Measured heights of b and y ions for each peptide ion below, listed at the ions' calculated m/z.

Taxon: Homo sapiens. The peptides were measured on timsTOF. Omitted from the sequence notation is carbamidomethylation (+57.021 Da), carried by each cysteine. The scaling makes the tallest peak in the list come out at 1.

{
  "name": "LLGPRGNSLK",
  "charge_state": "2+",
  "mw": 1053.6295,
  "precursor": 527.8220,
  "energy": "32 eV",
  "peakList": [[284.197, 0.213, "b3"], [381.250, 0.517, "b4"], [674.394, 0.395, "y6"], [771.447, 1.000, "y7"], [795.447, 0.358, "b8"], [908.531, 0.257, "b9"], [941.553, 0.669, "y9"]]
}

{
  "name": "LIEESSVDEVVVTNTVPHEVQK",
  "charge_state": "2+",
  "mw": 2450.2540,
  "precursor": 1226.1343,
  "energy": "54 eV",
  "peakList": [[275.171, 0.928, "y2"], [374.240, 0.361, "y3"], [503.282, 0.402, "y4"], [572.293, 0.680, "b5"], [659.325, 0.299, "b6"], [737.394, 1.000, "y6"], [836.462, 0.381, "y7"], [873.420, 0.536, "b8"], [1002.463, 0.794, "b9"], [1051.553, 0.289, "y9"], [1101.531, 0.485, "b10"], [1152.601, 0.340, "y10"], [1200.599, 0.639, "b11"], [1251.669, 0.536, "y11"], [1299.668, 0.402, "b12"], [1350.738, 0.608, "y12"], [1449.806, 0.526, "y13"]]
}

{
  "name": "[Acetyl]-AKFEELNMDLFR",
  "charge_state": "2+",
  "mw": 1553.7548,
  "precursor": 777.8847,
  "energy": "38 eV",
  "peakList": [[242.150, 0.694, "b2"], [322.187, 0.600, "y2"], [389.218, 0.931, "b3"], [435.271, 0.694, "y3"], [518.261, 0.494, "b4"], [550.298, 0.737, "y4"], [647.304, 0.456, "b5"], [681.339, 1.000, "y5"], [760.388, 0.244, "b6"], [795.382, 0.606, "y6"], [874.430, 0.162, "b7"], [908.466, 0.431, "y7"], [1037.508, 0.875, "y8"], [1120.498, 0.206, "b9"], [1166.551, 0.375, "y9"], [1313.620, 0.763, "y10"], [1380.650, 0.356, "b11"]]
}

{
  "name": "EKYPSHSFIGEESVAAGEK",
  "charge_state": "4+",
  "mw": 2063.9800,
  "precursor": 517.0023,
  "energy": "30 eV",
  "peakList": [[258.145, 0.155, "b2"], [303.150, 0.219, "b5++"], [333.177, 0.153, "y3"], [404.214, 0.194, "y4"], [415.196, 0.189, "b7++"], [421.208, 0.116, "b3"], [475.251, 1.000, "y5"], [488.730, 0.176, "b8++"], [488.733, 0.283, "y10++"], [518.261, 0.110, "b4"], [573.783, 0.041, "b10++"], [574.320, 0.109, "y6"], [605.293, 0.155, "b5"], [638.304, 0.217, "b11++"], [661.352, 0.137, "y7"], [702.825, 0.085, "b12++"], [742.352, 0.167, "b6"], [746.341, 0.178, "b13++"], [790.394, 0.112, "y8"], [976.452, 0.110, "b8"], [976.458, 0.103, "y10"], [1089.536, 0.119, "b9"], [1089.542, 0.107, "y11"], [1146.558, 0.132, "b10"], [1275.600, 0.153, "b11"]]
}

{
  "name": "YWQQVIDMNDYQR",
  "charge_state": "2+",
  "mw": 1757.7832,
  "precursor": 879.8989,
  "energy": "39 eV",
  "peakList": [[303.178, 0.375, "y2"], [350.150, 0.136, "b2"], [466.241, 0.272, "y3"], [478.208, 1.000, "b3"], [581.268, 0.366, "y4"], [606.267, 0.766, "b4"], [695.311, 0.651, "y5"], [705.336, 0.830, "b5"], [818.420, 0.472, "b6"], [826.351, 0.247, "y6"], [933.446, 0.396, "b7"], [941.378, 0.558, "y7"], [1054.462, 0.392, "y8"], [1064.487, 0.208, "b8"], [1153.531, 0.357, "y9"], [1178.530, 0.838, "b9"], [1281.589, 0.149, "y10"], [1293.557, 0.221, "b10"], [1409.648, 0.174, "y11"], [1456.620, 0.140, "b11"], [1584.679, 0.417, "b12"]]
}